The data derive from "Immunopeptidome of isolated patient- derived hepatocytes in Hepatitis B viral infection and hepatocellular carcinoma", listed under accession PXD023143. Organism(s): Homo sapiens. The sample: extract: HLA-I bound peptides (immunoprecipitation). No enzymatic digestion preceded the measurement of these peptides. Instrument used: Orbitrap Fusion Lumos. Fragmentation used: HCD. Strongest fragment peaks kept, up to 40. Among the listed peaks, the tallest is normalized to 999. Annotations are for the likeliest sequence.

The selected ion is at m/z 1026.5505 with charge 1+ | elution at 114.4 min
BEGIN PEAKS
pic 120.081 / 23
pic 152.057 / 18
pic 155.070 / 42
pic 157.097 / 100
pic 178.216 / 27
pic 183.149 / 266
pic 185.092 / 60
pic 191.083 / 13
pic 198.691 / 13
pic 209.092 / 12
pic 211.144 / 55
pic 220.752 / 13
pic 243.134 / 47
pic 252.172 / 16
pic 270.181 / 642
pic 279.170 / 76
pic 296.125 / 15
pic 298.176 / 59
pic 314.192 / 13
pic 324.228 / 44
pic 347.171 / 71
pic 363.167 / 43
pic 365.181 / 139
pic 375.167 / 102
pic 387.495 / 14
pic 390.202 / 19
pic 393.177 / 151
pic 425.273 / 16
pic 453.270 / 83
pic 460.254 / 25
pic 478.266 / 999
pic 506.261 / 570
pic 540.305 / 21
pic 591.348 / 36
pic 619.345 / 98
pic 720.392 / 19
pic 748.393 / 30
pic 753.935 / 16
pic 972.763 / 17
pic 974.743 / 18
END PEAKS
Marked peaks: 120.081 F immonium, 209.092 b2, 279.170 y2, 296.125 b3, 298.176 int. SPI, 324.228 int. PIL, 365.181 a4, 375.167 b4-H2O, 390.202 y3-H2O, 393.177 b4, 453.270 int. PILE, 478.266 a5, 506.261 b5, 591.348 a6, 619.345 b6, 720.392 a7, 748.393 b7
Possible peptides:
1) [-17.0265]-QPSPILEFL [80%]
2) YQTIIELF [15%]
Different peptides fit this precursor.
Neutral mass: 1025.543 Da